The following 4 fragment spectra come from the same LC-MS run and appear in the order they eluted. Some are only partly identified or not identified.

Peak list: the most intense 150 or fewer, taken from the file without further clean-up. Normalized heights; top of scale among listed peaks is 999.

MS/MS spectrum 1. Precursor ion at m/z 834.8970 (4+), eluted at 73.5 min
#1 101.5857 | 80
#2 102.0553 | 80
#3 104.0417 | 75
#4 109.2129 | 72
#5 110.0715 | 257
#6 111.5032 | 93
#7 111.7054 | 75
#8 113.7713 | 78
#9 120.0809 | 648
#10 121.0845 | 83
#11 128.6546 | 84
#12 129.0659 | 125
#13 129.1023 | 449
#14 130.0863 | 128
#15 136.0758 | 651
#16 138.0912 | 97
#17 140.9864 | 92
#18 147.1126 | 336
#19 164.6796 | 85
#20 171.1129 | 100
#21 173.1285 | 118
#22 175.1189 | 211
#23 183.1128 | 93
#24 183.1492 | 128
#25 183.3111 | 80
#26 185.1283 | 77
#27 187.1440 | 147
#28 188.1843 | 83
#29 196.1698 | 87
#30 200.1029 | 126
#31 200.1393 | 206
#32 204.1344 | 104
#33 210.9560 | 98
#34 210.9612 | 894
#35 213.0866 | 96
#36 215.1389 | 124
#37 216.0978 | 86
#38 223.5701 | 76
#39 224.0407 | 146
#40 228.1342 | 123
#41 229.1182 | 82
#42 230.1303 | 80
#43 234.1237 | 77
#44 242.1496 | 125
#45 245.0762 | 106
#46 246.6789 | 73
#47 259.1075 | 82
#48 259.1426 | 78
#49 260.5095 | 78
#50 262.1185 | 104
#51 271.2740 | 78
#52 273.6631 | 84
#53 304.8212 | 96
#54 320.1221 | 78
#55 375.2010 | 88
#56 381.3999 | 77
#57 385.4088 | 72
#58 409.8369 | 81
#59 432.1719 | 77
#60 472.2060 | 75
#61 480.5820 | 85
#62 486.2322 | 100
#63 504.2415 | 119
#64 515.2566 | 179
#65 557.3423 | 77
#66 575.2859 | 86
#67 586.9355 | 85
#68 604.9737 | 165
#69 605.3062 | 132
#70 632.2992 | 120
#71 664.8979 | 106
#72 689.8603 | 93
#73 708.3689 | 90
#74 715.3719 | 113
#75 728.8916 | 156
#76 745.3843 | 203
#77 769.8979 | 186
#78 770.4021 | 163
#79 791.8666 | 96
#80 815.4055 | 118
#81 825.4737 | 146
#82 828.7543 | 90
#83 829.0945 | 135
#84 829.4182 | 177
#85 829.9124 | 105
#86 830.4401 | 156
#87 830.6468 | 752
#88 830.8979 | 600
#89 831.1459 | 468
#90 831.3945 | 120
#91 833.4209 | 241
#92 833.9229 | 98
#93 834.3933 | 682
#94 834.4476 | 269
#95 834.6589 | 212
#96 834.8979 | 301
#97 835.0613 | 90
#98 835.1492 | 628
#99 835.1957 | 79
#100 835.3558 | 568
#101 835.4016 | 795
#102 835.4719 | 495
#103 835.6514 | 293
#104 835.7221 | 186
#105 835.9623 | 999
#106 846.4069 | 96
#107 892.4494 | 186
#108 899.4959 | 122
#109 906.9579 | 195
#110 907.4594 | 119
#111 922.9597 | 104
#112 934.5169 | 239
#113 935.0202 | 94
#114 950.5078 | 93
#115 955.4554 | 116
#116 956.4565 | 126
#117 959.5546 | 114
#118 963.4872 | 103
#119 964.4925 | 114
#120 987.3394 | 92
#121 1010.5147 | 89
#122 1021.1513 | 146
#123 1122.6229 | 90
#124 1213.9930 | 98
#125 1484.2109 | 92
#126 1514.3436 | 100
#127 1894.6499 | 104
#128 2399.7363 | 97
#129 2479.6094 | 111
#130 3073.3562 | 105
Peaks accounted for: 175.1189 = y1 +R; 515.2566 = y4 +PQD; 715.3719 = y6 +TV; 899.4959 = y8 +AI; 689.8603 = y12 2+; 906.9579 = y15 2+ +FC[+71.0371]I; 604.9737 = y15 3+; 1021.1513 = y25 3+; 375.2010 = b3 +QFV; 504.2415 = b4 +E; 745.3843 = b6 +LQ; 259.1075 = b2-NH3; 486.2322 = b4-H2O; 830.6468 = precursor-NH3 4+; 834.8979 = precursor 4+; 102.0553 = E immonium; 110.0715 = H immonium; 120.0809 = F immonium; 136.0758 = Y immonium; 121.0845 = F immonium 13C; 605.3062 = y15 3+ 13C; 830.8979 = precursor-NH3 4+ 13C; 831.1459 = precursor-NH3 4+ 13C2; 831.3945 = precursor-NH3 4+ 13C3; 835.1492 = precursor 4+ 13C; 835.4016 = precursor 4+ 13C2; 835.6514 = precursor 4+ 13C3; 907.4594 = y15 2+ 13C
Peptide candidates: {"QFVELQHDYNSYFC[+71.0371]IVDQHAITVPQDR": 0.90}
Taxon: Bacillus subtilis

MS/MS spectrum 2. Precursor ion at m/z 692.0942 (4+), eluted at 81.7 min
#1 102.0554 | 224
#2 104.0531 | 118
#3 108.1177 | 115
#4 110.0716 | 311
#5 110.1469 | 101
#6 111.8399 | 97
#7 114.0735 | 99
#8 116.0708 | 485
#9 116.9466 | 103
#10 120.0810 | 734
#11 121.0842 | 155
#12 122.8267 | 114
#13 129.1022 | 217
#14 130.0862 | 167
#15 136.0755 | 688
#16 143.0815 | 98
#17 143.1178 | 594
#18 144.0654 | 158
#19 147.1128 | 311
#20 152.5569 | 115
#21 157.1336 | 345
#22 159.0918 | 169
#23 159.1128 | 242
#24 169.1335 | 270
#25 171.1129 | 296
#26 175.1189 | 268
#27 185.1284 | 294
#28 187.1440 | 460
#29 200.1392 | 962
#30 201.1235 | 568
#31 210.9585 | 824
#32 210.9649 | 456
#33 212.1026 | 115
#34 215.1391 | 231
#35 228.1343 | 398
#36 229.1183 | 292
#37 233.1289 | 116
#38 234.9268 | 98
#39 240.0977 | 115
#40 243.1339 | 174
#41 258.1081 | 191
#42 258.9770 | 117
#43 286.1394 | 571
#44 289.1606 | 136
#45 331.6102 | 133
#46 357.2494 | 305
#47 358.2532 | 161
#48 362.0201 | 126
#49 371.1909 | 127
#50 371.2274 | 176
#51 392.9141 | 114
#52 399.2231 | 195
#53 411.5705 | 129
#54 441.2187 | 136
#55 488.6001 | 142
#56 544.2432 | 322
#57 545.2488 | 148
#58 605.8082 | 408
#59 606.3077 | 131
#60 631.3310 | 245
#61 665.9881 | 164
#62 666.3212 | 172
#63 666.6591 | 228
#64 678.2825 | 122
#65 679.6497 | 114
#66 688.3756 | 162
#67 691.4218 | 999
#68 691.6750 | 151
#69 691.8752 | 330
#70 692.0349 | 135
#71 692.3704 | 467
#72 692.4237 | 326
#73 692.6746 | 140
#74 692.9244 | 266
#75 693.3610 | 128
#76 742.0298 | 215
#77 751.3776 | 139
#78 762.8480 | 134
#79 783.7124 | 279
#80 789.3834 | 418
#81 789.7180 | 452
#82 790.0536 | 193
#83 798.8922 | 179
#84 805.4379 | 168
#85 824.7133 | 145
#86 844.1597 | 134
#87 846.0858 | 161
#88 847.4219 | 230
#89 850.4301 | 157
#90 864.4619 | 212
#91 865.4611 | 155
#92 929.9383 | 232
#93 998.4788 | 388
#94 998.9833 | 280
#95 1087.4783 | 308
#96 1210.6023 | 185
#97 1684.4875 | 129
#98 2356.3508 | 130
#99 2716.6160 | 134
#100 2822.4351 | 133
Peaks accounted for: nothing assigned
Peptide candidates: no peptide assigned

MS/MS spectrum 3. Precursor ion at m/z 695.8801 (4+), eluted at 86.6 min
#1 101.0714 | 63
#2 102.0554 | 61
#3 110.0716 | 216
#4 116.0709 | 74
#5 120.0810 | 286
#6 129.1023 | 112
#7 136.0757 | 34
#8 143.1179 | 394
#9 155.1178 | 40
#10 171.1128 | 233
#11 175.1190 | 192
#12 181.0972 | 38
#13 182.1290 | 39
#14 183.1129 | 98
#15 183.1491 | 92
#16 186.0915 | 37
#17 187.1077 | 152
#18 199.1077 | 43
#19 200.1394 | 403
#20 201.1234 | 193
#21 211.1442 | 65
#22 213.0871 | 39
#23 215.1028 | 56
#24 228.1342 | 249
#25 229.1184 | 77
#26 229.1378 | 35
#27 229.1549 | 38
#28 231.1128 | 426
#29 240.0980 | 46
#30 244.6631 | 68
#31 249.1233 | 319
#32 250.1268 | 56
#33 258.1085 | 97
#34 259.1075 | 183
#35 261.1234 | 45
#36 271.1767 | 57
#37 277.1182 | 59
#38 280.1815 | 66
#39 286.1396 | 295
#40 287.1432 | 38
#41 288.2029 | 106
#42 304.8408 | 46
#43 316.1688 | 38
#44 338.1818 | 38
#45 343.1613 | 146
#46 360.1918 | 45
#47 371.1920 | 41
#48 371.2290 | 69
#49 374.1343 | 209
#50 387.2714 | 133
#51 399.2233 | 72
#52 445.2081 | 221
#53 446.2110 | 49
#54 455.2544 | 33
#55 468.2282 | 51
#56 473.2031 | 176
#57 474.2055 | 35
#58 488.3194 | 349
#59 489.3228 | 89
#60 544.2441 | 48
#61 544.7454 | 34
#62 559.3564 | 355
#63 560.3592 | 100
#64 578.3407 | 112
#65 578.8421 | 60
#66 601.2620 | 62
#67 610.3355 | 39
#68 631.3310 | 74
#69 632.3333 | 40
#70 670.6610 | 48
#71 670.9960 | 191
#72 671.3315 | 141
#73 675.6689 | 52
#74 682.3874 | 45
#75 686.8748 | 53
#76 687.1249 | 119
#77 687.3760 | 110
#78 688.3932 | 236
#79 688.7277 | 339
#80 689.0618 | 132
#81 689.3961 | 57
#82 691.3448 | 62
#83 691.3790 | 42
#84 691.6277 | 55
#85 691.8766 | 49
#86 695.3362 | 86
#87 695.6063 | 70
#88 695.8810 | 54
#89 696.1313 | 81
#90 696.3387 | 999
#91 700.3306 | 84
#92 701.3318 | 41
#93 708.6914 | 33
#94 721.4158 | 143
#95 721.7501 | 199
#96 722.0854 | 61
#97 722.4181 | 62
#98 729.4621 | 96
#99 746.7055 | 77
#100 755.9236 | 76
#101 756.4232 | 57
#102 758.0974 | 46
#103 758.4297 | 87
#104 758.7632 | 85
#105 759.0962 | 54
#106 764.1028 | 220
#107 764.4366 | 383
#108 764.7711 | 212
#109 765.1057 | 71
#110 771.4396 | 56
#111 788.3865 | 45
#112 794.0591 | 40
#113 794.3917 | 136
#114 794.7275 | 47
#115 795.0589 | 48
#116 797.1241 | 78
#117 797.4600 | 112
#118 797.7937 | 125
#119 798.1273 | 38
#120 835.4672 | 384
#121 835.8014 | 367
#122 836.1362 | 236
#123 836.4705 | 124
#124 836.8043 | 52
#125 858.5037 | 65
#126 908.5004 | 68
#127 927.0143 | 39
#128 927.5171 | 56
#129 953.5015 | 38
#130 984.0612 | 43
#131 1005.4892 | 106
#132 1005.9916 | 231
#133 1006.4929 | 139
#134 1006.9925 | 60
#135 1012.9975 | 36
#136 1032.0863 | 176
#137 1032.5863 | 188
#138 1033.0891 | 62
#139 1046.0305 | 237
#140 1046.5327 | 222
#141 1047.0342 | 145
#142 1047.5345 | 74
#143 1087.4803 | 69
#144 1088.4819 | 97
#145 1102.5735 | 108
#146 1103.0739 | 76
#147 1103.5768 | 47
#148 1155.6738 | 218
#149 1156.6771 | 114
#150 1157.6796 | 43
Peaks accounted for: 175.1190 = y1 +R; 288.2029 = y2 +I; 387.2714 = y3 +V; 488.3194 = y4 +T; 244.6631 = y4 2+; 559.3564 = y5 +A; 280.1815 = y5 2+; 729.4621 = y7 +GL; 858.5037 = y8 +E; 1155.6738 = y11 +PTV; 578.3407 = y11 2+; 682.3874 = y13 2+ +AH; 755.9236 = y14 2+ +F; 927.0143 = y17 2+ +KDV; 1032.0863 = y19 2+ +PL; 688.3932 = y19 3+; 721.4158 = y20 3+ +V; 764.1028 = y21 3+ +Q; 797.1241 = y22 3+ +V; 835.4672 = y23 3+ +D; 277.1182 = b2 +EF; 271.1767 = y2-NH3; 259.1075 = b2-H2O; 374.1343 = b3-H2O; 473.2031 = b4-H2O; 601.2620 = b5-H2O; 700.3306 = b6-H2O; 1046.0305 = b19-H2O 2+; 1102.5735 = b20-H2O 2+; 102.0554 = a1; 249.1233 = a2; 691.3790 = precursor-H2O 4+; 691.6277 = precursor-NH3 4+; 695.8810 = precursor 4+; 143.1179 = internal GL-CO; 171.1128 = internal GL; 181.0972 = internal PT-H2O; 183.1129 = internal TV-H2O; 183.1491 = internal PL-CO; 187.1077 = internal DV-CO; 199.1077 = internal PT; 200.1394 = internal VQ-CO; 201.1234 = internal TV; 211.1442 = internal PL; 215.1028 = internal DV; 228.1342 = internal VQ; 229.1184 = internal VE; 286.1396 = internal VEG; 343.1613 = internal DVQ; 371.1920 = internal EGLA; 399.2233 = internal VEGL; 101.0714 = Q immonium; 110.0716 = H immonium; 120.0810 = F immonium; 229.1378 = internal VQ 13C; 250.1268 = a2 13C; 287.1432 = internal VEG 13C; 474.2055 = b4-H2O 13C; 489.3228 = y4 13C; 560.3592 = y5 13C; 578.8421 = y11 2+ 13C; 688.7277 = y19 3+ 13C; 689.0618 = y19 3+ 13C2; 689.3961 = y19 3+ 13C3; 691.8766 = precursor-NH3 4+ 13C; 696.1313 = precursor 4+ 13C; 701.3318 = b6-H2O 13C; 721.7501 = y20 3+ 13C; 722.0854 = y20 3+ 13C2; 722.4181 = y20 3+ 13C3; 756.4232 = y14 2+ 13C; 764.4366 = y21 3+ 13C; 764.7711 = y21 3+ 13C2; 765.1057 = y21 3+ 13C3; 797.4600 = y22 3+ 13C; 797.7937 = y22 3+ 13C2; 798.1273 = y22 3+ 13C3; 835.8014 = y23 3+ 13C; 836.1362 = y23 3+ 13C2; 836.4705 = y23 3+ 13C3; 927.5171 = y17 2+ 13C; 1032.5863 = y19 2+ 13C; 1033.0891 = y19 2+ 13C2; 1046.5327 = b19-H2O 2+ 13C; 1047.0342 = b19-H2O 2+ 13C2; 1047.5345 = b19-H2O 2+ 13C3; 1103.0739 = b20-H2O 2+ 13C; 1103.5768 = b20-H2O 2+ 13C2; 1156.6771 = y11 13C; 1157.6796 = y11 13C2
Peptide candidates: {"EFDVQVPLKDVFAHPTVEGLATVIR": 0.99}
Modified residues: none
Error: +0.2 ppm

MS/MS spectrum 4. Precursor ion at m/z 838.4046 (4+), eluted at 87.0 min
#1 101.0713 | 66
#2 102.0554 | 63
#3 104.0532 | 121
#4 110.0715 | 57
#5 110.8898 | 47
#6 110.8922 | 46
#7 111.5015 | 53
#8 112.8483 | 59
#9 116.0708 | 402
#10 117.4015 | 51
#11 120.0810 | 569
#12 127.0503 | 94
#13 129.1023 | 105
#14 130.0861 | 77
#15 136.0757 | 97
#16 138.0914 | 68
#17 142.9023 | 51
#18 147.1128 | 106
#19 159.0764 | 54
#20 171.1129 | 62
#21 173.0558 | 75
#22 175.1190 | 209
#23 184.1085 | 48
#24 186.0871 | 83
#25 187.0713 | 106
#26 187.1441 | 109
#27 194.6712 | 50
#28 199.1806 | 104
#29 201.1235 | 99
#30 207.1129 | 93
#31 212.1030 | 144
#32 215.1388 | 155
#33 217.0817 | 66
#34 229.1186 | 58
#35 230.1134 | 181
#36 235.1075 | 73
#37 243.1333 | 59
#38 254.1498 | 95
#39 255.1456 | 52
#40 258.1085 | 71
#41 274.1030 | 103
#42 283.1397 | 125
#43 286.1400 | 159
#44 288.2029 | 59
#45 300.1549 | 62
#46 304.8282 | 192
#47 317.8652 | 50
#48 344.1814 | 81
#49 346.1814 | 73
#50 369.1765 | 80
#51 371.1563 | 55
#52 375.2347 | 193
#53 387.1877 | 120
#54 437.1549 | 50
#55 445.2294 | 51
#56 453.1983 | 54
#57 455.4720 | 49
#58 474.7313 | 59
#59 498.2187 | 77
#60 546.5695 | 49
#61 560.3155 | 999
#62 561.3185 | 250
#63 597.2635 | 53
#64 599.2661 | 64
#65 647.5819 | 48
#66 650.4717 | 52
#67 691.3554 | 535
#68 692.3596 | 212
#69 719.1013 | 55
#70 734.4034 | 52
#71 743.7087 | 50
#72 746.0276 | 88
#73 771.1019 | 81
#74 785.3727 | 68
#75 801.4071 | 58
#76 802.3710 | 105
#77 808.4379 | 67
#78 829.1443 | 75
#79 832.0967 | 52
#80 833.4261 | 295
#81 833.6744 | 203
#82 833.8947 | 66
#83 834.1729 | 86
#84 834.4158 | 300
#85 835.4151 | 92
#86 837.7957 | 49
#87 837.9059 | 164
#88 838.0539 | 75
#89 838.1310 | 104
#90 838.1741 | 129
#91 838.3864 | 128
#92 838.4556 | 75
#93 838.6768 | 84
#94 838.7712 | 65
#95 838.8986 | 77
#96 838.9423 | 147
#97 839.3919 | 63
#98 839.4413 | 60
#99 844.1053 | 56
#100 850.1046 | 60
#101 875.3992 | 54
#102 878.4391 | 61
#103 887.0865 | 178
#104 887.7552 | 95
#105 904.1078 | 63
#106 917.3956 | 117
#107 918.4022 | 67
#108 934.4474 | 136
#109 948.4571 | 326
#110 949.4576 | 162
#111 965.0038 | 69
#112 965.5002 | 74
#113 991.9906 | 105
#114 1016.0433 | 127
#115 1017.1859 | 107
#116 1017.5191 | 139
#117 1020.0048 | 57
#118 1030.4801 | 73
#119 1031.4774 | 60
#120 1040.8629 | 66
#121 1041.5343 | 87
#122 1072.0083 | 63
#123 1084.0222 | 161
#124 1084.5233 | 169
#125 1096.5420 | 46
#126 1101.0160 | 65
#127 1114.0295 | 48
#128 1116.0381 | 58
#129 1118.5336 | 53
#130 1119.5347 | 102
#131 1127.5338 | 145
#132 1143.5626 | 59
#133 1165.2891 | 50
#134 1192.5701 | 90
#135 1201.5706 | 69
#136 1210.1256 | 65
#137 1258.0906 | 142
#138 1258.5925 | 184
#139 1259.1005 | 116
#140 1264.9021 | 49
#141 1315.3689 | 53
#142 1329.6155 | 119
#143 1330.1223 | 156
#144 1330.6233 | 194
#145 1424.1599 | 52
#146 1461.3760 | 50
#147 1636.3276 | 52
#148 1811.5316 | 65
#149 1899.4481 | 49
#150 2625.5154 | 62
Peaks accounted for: 175.1190 = y1 +R; 288.2029 = y2 +L; 375.2347 = y3 +S; 560.3155 = y5 +GQ; 173.0558 = b2 +GD; 286.1400 = b3 +L; 387.1877 = b4 +T; 934.4474 = b17 2+; 1084.0222 = b20 2+ +LGE; 1127.5338 = b21 2+ +S; 1258.0906 = b23 2+ +FN; 369.1765 = b4-H2O; 498.2187 = b5-H2O; 599.2661 = b6-H2O; 1118.5336 = b21-H2O 2+; 1192.5701 = b22-NH3 2+; 833.8947 = precursor-H2O 4+; 274.1030 = internal GES; 300.1549 = internal ELG; 344.1814 = internal LTE; 445.2294 = internal LTET; 101.0713 = Q immonium; 102.0554 = E immonium; 104.0532 = M immonium; 110.0715 = H immonium; 120.0810 = F immonium; 561.3185 = y5 13C; 1084.5233 = b20 2+ 13C; 1258.5925 = b23 2+ 13C; 1259.1005 = b23 2+ 13C2
Peptide candidates: {"GDLTETIEIHSKDELGELGESFNEM[+15.9949]GQSLR": 0.90}
Modified residues: oxidation on M25
Error: +8.1 ppm
Taxon: Bacillus subtilis

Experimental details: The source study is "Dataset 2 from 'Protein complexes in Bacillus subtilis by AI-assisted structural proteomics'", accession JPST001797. Species of origin: Bacillus subtilis subsp. subtilis str. 168. Recorded for this sample: strain: 168; material: cell debris (insoluble fraction); treatment: in-cell crosslinking with DSSO; fraction: SCX 7. Proteolytic enzyme: trypsin. Acquisition instrument: Q Exactive HF.